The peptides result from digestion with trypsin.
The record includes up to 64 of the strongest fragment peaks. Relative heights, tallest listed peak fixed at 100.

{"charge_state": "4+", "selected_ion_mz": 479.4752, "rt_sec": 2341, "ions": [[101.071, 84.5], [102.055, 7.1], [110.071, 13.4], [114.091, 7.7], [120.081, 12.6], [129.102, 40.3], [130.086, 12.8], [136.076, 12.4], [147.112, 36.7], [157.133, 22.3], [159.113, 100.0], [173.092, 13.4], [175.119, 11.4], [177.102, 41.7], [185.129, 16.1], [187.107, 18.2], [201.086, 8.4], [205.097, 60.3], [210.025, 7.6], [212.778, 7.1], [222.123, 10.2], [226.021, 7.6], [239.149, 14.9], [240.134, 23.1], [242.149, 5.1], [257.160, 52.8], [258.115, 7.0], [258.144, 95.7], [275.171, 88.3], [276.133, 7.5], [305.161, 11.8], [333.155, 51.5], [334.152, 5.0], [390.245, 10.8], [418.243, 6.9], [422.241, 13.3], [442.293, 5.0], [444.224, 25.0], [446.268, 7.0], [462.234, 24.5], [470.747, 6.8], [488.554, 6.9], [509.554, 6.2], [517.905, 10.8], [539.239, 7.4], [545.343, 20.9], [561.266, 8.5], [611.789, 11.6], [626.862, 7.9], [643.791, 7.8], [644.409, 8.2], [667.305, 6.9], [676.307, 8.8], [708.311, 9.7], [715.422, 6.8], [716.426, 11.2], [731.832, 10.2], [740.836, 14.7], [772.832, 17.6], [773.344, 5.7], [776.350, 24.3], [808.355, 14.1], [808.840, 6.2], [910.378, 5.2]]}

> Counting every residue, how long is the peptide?
Its length is 16 residues.

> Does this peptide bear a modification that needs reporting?
Yes. What should be reported: oxidation on M8 and oxidation on M10.

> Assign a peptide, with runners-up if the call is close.
SVIAEETM[Oxidation]KM[Oxidation]EEDKSR - secure

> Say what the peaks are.
159.113  a2
776.350  y13-CH4SO++
187.107  b2
772.832  y12++
740.836  y12-CH4SO++
808.355  y13++
611.789  y10-CH4SO++
175.119  y1
390.245  y3
708.311  y11++
676.307  y11-CH4SO++
643.791  y10++
539.239  y13+++
102.055  immonium E

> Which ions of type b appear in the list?
b2.

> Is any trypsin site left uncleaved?
The sequence shows 2: after K9 and K14.

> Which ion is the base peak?
m/z: 159.113 | Ion: a2 | Description: the first 2 residues (SV), charge 1+, minus CO